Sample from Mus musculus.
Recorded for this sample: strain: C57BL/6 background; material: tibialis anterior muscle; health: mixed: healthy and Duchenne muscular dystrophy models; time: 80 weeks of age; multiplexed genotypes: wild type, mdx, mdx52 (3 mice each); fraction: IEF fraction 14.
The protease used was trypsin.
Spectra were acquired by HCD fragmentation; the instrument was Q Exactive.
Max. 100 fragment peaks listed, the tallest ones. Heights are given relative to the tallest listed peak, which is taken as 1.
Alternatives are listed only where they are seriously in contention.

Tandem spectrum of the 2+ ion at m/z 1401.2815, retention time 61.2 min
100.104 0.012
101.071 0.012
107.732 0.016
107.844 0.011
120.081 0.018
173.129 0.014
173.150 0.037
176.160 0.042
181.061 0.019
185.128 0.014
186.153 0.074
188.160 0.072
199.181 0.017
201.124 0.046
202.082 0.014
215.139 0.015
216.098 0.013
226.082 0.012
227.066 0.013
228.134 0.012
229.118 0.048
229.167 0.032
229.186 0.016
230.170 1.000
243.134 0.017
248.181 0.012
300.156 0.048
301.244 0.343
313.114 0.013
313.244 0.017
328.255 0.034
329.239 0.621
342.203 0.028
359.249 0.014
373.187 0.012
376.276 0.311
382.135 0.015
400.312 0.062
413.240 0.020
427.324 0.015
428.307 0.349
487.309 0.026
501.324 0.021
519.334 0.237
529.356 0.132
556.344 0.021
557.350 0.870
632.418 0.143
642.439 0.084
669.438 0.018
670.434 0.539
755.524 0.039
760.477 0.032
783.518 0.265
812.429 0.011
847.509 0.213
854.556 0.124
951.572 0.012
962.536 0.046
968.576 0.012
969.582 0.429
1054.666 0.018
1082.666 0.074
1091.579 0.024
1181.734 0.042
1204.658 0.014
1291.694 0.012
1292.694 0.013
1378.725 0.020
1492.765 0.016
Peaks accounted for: 376.276 is y1 +K[+229.1629] | 519.334 is y2 +E[+14.0157] | 632.418 is y3 +I | 760.477 is y4 +Q | 847.509 is y5 +S | 962.536 is y6 +D | 1091.579 is y7 +E | 1204.658 is y8 +L | 1291.694 is y9 +S | 1378.725 is y10 +S | 1492.765 is y11 +N | 329.239 is b1 +[+229.1629]-V | 428.307 is b2 +V | 557.350 is b3 +E | 670.434 is b4 +L | 783.518 is b5 +L | 854.556 is b6 +A | 969.582 is b7 +D | 1082.666 is b8 +I | 1181.734 is b9 +V | 359.249 is y1-NH3 | 501.324 is y2-H2O | 951.572 is b7-H2O | 301.244 is a1 | 400.312 is a2 | 529.356 is a3 | 642.439 is a4 | 755.524 is a5 | 1054.666 is a8 | 173.129 is int SL-CO | 185.128 is int LA | 201.124 is int SL | 202.082 is int NS | 215.139 is int EL-CO | 216.098 is int SQ | 228.134 is int VQ | 229.118 is int VE | 243.134 is int EL | 300.156 is int LAD | 342.203 is int VEL | 413.240 is int LLAD | 101.071 is imm. Q | 230.170 is whole tag | 1292.694 is y9 isotope
Putative IDs:
1. [+229.1629]-VVELLADIVQNSSLEDSQIE[+14.0157]K[+229.1629] [90%]
Calculated mass: 2800.5476 Da; Mass error: +0.3 ppm; Share of listed intensity explained: 91%; Cleavages seen: 20 of 20; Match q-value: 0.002; Measured neutral mass: 2800.548 Da; Order not shown by the fragments: none